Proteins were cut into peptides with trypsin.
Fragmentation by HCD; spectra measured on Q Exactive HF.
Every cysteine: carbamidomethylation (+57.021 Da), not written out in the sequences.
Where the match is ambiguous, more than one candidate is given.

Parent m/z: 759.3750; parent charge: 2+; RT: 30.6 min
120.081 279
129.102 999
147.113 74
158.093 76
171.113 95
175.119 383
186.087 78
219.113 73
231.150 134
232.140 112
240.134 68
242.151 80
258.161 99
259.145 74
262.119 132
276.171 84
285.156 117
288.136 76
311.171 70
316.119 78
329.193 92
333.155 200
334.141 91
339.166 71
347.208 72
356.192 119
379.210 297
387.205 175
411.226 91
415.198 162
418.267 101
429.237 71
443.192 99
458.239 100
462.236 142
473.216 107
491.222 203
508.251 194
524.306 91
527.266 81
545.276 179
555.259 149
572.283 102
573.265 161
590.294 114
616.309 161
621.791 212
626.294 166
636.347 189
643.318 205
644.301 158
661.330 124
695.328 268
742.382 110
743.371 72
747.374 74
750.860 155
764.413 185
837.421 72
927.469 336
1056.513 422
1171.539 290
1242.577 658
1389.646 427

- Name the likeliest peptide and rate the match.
  1. KFADEYQKEFGR (0.99)

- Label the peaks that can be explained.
  1242.58 [y10], 1389.65 [y11], 1056.51 [y8], 175.12 [y1], 927.47 [y7], 379.21 [y3], 1171.54 [y9], 120.08 [imm. F], 695.33 [y11++], 621.79 [y10++], 491.22 [y4-NH3], 508.25 [y4], 636.35 [y5], 764.41 [y6], 573.27 [b5-H2O], 750.86 [prec-NH3++], 462.24 [b4], 232.14 [y2], 258.16 [b2-H2O], 334.14 [int(FAD)], 276.17 [b2], 158.09 [y1-NH3], 259.15 [b2-NH3], 747.37 [y6-NH3], 219.11 [int(FA)], 347.21 [b3]

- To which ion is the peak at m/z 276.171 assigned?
  That's b2 at m/z 276.171, in other words the first 2 residues (KF), charge 1+.

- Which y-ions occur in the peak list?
  y1, y2, y3, y4, y5, y6, y7, y8, y9, y10 and y11.